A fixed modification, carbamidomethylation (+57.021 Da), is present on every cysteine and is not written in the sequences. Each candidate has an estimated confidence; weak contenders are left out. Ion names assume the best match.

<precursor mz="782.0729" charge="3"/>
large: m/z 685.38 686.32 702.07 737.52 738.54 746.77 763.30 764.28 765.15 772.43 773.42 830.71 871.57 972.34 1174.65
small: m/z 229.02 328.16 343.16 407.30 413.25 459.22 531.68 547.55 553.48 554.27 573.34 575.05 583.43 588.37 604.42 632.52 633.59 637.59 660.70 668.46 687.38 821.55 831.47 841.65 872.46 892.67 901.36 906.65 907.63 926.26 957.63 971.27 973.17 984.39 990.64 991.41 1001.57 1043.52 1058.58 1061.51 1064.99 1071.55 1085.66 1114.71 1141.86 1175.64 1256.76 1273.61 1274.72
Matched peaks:
y6++	343.16
y4	459.22
y5	588.37
b5	604.42
b12++	637.59
y6-NH3	668.46
y6	685.38
y6 M+1	686.32
b13++	702.07
b14++	737.52
y7	772.43
y7 M+1	773.42
b16-H2O++	821.55
b16++	830.71
y8	871.57
y8 M+1	872.46
b9	990.64
b10-H2O	1043.52
b10	1061.51
y10	1071.55
b21++	1085.66
b11	1174.65
b11 M+1	1175.64
b12-NH3	1256.76
b12	1273.61
Plausible peptides:
* VDLFEN[Deamidated]GTIAIVEAVSPELGNR, 90%
Mods: deamidation on N6
Theoretical neutral mass: 2343.1958 Da
Intensity explained: 51%
Bond coverage: 12 of 21
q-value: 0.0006
Precursor neutral mass: 2343.197 Da

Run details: This one is from Populus tremula x Populus alba. The study asks whether poplar LYM2 paralogs and PcLYM2-2 splice variants are made as proteins and bind chitin. Leaf protein extracts of soil-grown grey poplar were enriched on chitin magnetic beads, and the pull-downs were separated by SDS-PAGE, digested in-gel and analysed by LC-MS/MS; there is no control group. The sample: strain: INRA 717-1B4; material: leaf; extract: chitin bead affinity pull-down, SDS-PAGE gel slice in-gel tryptic digest. The sample was digested using trypsin. Instrument: LTQ Orbitrap Velos. Fragment tolerance: 0.5 m/z.